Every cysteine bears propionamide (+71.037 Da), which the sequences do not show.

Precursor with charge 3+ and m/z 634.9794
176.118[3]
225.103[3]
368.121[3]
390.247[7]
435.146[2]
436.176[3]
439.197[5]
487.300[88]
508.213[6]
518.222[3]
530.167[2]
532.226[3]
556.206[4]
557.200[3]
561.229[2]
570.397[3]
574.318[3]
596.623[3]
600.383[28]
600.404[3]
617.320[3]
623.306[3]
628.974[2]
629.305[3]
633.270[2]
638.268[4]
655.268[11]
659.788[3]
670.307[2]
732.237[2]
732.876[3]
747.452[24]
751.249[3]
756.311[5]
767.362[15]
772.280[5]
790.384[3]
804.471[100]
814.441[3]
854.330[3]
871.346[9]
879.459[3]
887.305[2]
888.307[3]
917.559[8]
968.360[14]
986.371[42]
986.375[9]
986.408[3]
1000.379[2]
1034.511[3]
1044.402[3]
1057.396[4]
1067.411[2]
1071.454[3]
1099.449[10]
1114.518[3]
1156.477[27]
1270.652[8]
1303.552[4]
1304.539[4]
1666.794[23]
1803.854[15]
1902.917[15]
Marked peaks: 390.247 y3 +SKR | 487.300 y4 +P | 600.383 y5 +I | 747.452 y6 +F | 804.471 y7 +G | 917.559 y8 +I | 732.876 y13^2 | 790.384 y14^2 +D | 1666.794 y15 +S | 1803.854 y16 +H | 439.197 b4 | 655.268 b6 +SE | 756.311 b7 +T | 871.346 b8 +D | 436.176 b8^2 | 986.371 b9 +D | 1099.449 b10 +I | 1156.477 b11 +G | 1303.552 b12 +F | 508.213 b5-H2O | 968.360 b9-H2O | 1071.454 a10 | 628.974 precursor-H2O^3 | 629.305 precursor-NH3^3 | 1902.917 precursor
ID: VHSDSETDDIGFIPSKR
Estimated probability: 99%
Alternatives: none
Elemental formula: C81H127N23O30
Theoretical neutral mass: 1901.9119 Da
Mass error: +2.3 ppm
From protein: Disks large homolog 4 (DLG4, P78352)
Protein positions: 476-492
Organism: Homo sapiens
Stretches of unproven order: S5-E6, S15-R17

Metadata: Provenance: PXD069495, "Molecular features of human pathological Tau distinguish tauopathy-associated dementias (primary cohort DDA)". The material is from Homo sapiens. Recorded for this sample: material: cerebral cortex; clinical group: chronic traumatic encephalopathy; extract: sarkosyl-insoluble fraction. Cleavage enzyme: trypsin. The mass spectrometer used for acquisition was timsTOF Pro.